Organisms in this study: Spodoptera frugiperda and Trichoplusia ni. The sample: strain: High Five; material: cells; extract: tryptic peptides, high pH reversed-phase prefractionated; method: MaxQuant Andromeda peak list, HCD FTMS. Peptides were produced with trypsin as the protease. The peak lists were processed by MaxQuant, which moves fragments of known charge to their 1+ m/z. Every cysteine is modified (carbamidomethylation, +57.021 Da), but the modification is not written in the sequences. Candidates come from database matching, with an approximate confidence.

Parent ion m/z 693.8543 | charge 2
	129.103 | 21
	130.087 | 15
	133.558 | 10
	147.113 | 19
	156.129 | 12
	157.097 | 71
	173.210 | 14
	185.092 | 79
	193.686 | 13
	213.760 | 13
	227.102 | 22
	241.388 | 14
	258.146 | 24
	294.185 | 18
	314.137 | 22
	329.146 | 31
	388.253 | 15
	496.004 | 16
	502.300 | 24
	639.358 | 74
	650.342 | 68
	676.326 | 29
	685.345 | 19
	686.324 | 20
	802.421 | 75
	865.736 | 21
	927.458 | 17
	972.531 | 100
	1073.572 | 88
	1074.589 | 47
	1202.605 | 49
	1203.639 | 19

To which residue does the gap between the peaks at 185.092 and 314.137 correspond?
The distance between the peaks is 129.045, which fits the residue mass of glutamate (E), 129.043.

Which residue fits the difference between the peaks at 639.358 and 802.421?
The gap comes to 163.063. The residue that fits is tyrosine (Y), residue mass 163.063.

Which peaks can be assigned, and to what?
147.113 y1 | 388.253 y3 | 502.300 y4 | 639.358 y5 | 802.421 y6 | 972.531 y8 | 1073.572 y9 | 1202.605 y10 | 650.342 y11++ | 185.092 b2 | 314.137 b3 | 129.103 y1-H2O | 130.087 y1-NH3 | 258.146 y2-NH3 | 157.097 a2 | 685.345 p-NH3++ | 227.102 internal PE

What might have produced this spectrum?
SPETGLYHNLQK [confident, 99%]

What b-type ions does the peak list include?
b2 and b3.

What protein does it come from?
NAD-dependent protein deacetylase sirtuin-2-like (LOC118275571, A0A2H1VNG0, Spodoptera frugiperda), residues 134 to 145; it is shared, with other genes numbering 1.

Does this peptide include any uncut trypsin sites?
None.